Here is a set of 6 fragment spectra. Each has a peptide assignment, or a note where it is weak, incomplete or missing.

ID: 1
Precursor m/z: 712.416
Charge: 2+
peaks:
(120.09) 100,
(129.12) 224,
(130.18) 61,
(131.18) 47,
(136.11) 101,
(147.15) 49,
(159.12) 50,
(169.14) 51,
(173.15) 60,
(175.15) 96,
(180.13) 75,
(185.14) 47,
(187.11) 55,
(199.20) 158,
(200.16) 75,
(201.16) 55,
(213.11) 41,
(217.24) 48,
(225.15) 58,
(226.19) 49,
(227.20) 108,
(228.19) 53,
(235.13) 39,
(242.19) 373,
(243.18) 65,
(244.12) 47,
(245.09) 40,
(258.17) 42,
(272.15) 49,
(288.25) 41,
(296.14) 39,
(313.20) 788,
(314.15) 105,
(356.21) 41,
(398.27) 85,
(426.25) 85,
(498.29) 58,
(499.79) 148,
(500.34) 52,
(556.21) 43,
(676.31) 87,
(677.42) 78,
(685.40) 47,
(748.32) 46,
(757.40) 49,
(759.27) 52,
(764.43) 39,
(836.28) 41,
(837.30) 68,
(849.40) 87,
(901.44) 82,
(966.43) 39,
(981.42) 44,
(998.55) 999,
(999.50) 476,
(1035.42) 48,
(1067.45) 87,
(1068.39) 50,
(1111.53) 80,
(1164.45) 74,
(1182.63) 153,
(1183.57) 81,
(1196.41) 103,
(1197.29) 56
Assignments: 175.15 y_1, 225.15 b_2-NH3, 242.19 b_2, 288.25 y_2, 296.14 b_3-NH3, 313.20 b_3, 398.27 a_4, 426.25 b_4, 498.29 y_4, 499.79 y_10++, 757.40 y_7, 901.44 y_9, 981.42 y_10-NH3, 998.55 y_10, 999.50 y_10 iso1, 1182.63 y_12, 1183.57 y_12 iso1
Proposed peptide: IQALPGSGTTPLLR, probability 99%
Modified residues: none
Matched intensity: 54%
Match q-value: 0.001
Specificity: one end was not made by the enzyme
Order not shown by the fragments: I1-Q2, G6-S7, G8-T10, P11-L12

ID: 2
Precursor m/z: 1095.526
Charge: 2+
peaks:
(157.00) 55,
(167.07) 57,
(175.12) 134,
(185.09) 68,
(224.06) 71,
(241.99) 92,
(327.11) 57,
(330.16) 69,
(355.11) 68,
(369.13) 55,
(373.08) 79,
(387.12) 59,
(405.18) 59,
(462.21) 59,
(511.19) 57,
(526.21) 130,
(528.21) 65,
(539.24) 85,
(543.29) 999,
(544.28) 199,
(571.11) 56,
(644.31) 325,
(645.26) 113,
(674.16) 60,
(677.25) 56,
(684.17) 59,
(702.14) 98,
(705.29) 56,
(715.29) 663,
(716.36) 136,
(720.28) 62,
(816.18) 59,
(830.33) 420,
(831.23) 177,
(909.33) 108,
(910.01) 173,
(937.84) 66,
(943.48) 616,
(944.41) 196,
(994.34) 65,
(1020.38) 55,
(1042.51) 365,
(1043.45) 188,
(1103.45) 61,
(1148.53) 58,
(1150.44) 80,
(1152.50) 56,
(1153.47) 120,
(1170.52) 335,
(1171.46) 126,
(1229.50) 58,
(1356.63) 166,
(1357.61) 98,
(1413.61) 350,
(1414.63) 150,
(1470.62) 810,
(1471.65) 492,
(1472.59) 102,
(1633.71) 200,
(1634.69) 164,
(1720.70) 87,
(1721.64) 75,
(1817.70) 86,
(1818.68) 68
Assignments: 157.00 y_1-H2O, 175.12 y_1, 185.09 b_2-H2O, 355.11 b_4-H2O, 373.08 b_4, 526.21 y_4-NH3, 539.24 b_6-H2O, 543.29 y_4, 544.28 y_4 iso1, 644.31 y_5, 645.26 y_5 iso1, 702.14 b_7-H2O, 715.29 y_6, 716.36 y_6 iso1, 720.28 b_7, 816.18 b_9-H2O, 830.33 y_7, 831.23 y_7 iso1, 909.33 y_16++, 937.84 y_17++, 943.48 y_8, 944.41 y_8 iso1, 994.34 y_18++, 1020.38 b_10, 1042.51 y_9, 1043.45 y_9 iso1, 1148.53 b_11, 1152.50 y_10-H2O, 1153.47 y_10-NH3, 1170.52 y_10, 1171.46 y_10 iso1, 1229.50 b_12-H2O, 1356.63 y_11, 1357.61 y_11 iso1, 1413.61 y_12, 1414.63 y_12 iso1, 1470.62 y_13, 1471.65 y_13 iso1, 1633.71 y_14, 1634.69 y_14 iso1, 1720.70 y_15, 1721.64 y_15 iso1, 1817.70 y_16, 1818.68 y_16 iso1
Proposed peptide: SDLGPSYGGWQVLDATPQE[Methyl]R, probability 85%; none of these, probability 15%
Modified residues: methylation on E19
Matched intensity: 87%
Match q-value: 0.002
Order not shown by the fragments: S1-D2, P17-E19

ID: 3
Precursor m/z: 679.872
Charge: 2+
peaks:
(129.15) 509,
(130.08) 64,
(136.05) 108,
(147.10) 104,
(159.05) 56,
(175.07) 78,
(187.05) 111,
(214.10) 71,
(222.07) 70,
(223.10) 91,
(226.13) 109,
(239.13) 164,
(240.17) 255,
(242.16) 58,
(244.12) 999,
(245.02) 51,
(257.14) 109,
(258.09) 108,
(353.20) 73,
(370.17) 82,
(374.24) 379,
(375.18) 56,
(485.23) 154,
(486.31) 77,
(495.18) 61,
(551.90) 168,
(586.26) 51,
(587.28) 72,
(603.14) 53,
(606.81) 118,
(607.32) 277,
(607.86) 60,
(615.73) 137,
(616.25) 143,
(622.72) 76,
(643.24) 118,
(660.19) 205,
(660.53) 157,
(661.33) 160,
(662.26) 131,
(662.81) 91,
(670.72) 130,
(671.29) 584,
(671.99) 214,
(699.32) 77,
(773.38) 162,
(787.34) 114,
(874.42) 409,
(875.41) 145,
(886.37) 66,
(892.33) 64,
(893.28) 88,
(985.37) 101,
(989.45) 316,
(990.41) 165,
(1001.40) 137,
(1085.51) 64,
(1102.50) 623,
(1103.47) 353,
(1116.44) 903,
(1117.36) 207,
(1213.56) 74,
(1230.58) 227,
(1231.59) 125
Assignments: 175.07 y_1, 214.10 y_2-H2O, 239.13 b_2-H2O, 240.17 b_2-NH3, 257.14 b_2, 353.20 b_3-NH3, 370.17 b_3, 374.24 y_3, 375.18 y_3 iso1, 485.23 b_4, 495.18 y_9++, 551.90 y_10++, 603.14 y_5, 606.81 y_11-H2O++, 616.25 y_11++, 643.24 y_6-NH3, 660.19 y_6, 671.29 precursor-H2O++, 699.32 b_6, 773.38 y_7, 874.42 y_8, 875.41 y_8 iso1, 985.37 b_9, 989.45 y_9, 990.41 y_9 iso1, 1085.51 y_10-NH3, 1102.50 y_10, 1103.47 y_10 iso1, 1213.56 y_11-NH3, 1230.58 y_11, 1231.59 y_11 iso1
Proposed peptide: KQLDTLGNDK[Methyl]GR, probability 85%; none of these, probability 15%
Modified residues: methylation on K10
Matched intensity: 50%
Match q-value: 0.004
Order not shown by the fragments: N8-D9, K10-G11

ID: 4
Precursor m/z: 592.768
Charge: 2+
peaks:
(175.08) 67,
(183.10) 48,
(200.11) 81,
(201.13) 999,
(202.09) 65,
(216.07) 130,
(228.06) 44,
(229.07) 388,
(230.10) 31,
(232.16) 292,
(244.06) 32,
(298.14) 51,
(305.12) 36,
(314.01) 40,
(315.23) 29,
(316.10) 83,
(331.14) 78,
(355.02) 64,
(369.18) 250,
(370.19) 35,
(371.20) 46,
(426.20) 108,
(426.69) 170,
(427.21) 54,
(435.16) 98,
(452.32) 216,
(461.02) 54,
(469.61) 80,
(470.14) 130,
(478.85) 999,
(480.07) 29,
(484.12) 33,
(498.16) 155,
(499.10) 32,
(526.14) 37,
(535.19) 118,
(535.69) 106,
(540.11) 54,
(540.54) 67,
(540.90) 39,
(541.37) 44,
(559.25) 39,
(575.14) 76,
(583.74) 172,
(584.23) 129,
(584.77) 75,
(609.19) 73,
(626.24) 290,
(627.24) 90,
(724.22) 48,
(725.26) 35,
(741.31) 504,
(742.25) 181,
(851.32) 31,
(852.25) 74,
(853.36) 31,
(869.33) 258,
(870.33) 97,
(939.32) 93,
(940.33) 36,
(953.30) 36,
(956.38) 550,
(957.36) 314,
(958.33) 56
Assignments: 175.08 y_1, 201.13 a_2, 229.07 b_2, 232.16 y_2, 298.14 b_3-H2O, 316.10 b_3, 369.18 y_3, 370.19 y_3 iso1, 371.20 y_6++, 426.20 b_4-H2O, 435.16 y_7++, 478.85 y_8++, 498.16 y_4, 499.10 y_4 iso1, 535.19 y_9++, 559.25 b_5, 583.74 precursor-H2O++, 609.19 y_5-NH3, 626.24 y_5, 627.24 y_5 iso1, 724.22 y_6-NH3, 741.31 y_6, 742.25 y_6 iso1, 851.32 y_7-H2O, 852.25 y_7-NH3, 853.36 y_7-NH3 iso1, 869.33 y_7, 870.33 y_7 iso1, 939.32 y_8-NH3, 940.33 y_8-NH3 iso1, 953.30 b_8, 956.38 y_8, 957.36 y_8 iso1
Proposed peptide: N[Deamidated]LSQDQEHGR, probability 90%
Modified residues: deamidation on N1
Matched intensity: 75%
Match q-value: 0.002
Order not shown by the fragments: none

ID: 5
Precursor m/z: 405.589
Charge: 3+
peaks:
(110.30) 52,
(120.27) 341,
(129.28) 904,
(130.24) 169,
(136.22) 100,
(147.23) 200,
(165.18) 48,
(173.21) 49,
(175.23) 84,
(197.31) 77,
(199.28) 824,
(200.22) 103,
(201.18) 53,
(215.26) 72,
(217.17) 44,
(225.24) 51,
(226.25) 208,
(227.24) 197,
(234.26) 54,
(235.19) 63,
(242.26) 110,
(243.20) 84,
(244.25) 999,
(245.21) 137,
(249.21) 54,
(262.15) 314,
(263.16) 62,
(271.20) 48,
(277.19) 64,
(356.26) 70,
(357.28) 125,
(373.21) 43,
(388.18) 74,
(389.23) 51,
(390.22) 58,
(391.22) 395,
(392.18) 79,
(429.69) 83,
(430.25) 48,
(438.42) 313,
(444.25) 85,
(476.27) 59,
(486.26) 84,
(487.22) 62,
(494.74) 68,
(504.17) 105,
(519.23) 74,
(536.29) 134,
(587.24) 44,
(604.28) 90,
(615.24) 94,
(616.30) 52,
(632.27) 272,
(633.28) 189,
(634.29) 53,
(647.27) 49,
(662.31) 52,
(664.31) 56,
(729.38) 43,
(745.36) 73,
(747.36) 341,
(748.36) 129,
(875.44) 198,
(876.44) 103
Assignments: none made
Proposed peptide: unassigned

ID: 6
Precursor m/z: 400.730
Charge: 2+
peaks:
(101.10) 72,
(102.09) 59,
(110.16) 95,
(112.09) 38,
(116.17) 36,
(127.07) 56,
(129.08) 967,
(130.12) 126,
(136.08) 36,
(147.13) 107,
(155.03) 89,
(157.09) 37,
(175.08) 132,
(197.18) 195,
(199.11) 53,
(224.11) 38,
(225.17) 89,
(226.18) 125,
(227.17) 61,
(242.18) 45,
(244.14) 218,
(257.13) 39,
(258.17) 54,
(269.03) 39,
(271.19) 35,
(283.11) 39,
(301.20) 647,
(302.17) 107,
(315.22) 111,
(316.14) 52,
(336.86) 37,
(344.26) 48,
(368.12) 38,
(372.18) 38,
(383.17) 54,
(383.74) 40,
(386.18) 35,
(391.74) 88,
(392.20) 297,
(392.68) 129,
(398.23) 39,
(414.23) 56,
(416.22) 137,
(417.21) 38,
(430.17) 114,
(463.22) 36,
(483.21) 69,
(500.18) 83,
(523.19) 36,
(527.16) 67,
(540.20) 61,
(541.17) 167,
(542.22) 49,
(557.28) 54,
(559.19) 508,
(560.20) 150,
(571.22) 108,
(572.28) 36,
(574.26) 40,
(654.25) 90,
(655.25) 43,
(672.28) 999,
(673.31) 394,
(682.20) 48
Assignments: 101.10 a_1, 129.08 y_1-H2O, 147.13 y_1, 224.11 b_2-H2O, 225.17 b_2-NH3, 226.18 y_2-H2O, 242.18 b_2, 244.14 y_2, 283.11 y_3-H2O, 301.20 y_3, 368.12 b_3-NH3, 391.74 precursor-H2O++, 398.23 y_4-H2O, 416.22 y_4, 417.21 y_4 iso1, 483.21 b_4-NH3, 500.18 b_4, 540.20 b_5-NH3, 557.28 b_5, 559.19 y_5, 560.20 y_5 iso1, 654.25 b_6, 672.28 y_6, 673.31 y_6 iso1
Proposed peptide: KLE[Methyl]DGPK, probability 85%; none of these, probability 15%
Modified residues: methylation on E3
Matched intensity: 63%
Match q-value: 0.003
Order not shown by the fragments: none

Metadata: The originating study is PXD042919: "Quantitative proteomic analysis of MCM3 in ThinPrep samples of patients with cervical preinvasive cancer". The sample was sourced from Homo sapiens. Digestion protease: trypsin. Fragment tolerance: 0.5 m/z.